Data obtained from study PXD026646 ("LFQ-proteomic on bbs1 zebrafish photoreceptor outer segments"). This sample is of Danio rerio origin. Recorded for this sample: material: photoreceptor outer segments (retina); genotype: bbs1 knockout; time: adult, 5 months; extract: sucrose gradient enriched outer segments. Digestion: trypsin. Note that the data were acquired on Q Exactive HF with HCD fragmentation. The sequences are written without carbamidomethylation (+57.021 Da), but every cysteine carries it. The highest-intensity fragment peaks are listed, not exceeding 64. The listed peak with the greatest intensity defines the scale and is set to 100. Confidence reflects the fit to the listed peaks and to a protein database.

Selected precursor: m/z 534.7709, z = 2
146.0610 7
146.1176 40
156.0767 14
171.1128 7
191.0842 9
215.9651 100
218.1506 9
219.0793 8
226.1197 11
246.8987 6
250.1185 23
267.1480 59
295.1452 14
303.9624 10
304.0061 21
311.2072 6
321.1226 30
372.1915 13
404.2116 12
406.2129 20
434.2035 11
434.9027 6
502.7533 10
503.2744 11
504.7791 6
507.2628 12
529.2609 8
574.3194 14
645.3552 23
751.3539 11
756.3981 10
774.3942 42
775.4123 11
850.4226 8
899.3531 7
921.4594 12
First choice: FFEAAVGEAK [99%]
Calculated mass: 1067.5288 Da
Backbone bonds with an ion: 7 of 9
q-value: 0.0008
Observed mass: 1067.527 Da
Explained peaks:
218.15  y2
267.15  a2
295.15  b2
404.21  y4
503.27  y5
574.32  y6
645.36  y7
756.40  y8-H2O
774.39  y8
921.46  y9